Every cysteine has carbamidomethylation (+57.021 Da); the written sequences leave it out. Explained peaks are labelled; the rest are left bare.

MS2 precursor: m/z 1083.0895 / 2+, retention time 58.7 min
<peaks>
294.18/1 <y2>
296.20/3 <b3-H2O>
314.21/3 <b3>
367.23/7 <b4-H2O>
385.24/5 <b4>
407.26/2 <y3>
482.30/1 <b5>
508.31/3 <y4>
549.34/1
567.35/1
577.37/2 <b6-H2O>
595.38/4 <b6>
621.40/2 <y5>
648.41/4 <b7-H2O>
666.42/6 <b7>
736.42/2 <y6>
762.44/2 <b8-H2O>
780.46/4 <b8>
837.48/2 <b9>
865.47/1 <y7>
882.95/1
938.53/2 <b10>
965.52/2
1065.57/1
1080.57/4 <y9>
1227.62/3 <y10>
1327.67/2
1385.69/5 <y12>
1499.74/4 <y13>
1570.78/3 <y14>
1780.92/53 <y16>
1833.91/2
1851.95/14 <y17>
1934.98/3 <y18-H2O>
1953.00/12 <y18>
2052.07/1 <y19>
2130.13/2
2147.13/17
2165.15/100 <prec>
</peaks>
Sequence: LVTAPLANGTFNTQ(+0.98)DLTLFK
Probability: 0.80
Not ruled out: LVTAPLANGTFN(+0.98)TQDLTLFK [0.20]
These differ only in where the modification sits.
Measured neutral mass: 2164.164 Da

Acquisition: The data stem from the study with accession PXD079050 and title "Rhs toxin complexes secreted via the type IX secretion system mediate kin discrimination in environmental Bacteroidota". The sample was taken from Chryseobacterium nematophagum. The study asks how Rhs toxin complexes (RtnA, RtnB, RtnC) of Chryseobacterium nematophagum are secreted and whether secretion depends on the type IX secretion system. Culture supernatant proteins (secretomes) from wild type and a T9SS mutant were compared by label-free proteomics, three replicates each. Experimental condition: material: culture supernatant (secreted proteins); genotype: wild type; time: overnight culture; extract: TCA precipitation. Proteins were proteolysed with trypsin. The mass spectrometer was timsTOF HT.